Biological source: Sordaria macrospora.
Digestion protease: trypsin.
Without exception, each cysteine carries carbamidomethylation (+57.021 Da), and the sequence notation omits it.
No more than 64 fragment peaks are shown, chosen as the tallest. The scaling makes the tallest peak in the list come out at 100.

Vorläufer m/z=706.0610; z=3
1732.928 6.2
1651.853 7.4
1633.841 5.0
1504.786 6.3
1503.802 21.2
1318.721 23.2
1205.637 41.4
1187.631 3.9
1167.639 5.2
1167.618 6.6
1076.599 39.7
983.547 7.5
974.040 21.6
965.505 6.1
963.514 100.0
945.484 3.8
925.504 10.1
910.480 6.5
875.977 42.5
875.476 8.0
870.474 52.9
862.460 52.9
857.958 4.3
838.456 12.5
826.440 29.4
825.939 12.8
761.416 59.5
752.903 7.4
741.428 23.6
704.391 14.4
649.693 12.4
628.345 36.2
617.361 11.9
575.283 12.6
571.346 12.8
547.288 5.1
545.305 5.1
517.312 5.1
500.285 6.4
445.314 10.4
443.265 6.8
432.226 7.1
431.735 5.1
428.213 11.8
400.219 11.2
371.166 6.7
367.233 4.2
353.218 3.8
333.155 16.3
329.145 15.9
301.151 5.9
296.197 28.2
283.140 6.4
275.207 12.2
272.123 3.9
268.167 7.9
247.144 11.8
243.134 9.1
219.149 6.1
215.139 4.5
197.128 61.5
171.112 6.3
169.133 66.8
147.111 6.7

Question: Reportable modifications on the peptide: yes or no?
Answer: The answer is no.

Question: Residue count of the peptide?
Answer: Peptide length = 21 residues.

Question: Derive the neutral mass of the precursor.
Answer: 2115.161 Da = 3 × (m/z − 1.00728).

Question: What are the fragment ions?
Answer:
y1: 147.111
y2: 275.207
y4: 445.314
y6: 617.361
y7: 704.391
y8: 761.416
y9: 862.460
y9 2+: 431.735
y10: 963.514
y11: 1076.599
y12: 1205.637
y13: 1318.721
y15: 1503.802
y16 2+: 825.939
y17 2+: 875.476
b2: 171.112
b3: 268.167
b4: 367.233
y12-H2O: 1187.631
y16-NH3: 1633.841
y17-NH3: 1732.928
PV-CO internal: 169.133
PV internal: 197.128
IT internal: 215.139
VF-CO internal: 219.149
IE internal: 243.134
VF internal: 247.144
PVV internal: 296.197
FGQ internal: 333.155
GQIE internal: 428.213
VFGQ internal: 432.226
PVVF internal: 443.265
PVVFG internal: 500.285
PVVFGQ internal: 628.345

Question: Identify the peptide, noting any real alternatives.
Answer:
  GLPVVFGQIEITTGSGDAVKK [0.99]

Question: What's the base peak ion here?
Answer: Ion y10 is the peak at m/z 963.514: the last 10 residues (TTGSGDAVKK), charge 1+.

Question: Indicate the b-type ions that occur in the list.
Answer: b2, b3 and b4.

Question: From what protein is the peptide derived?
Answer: Fucose-specific lectin (SMACR_08704, A0A8S8ZP26), residues 66 to 86.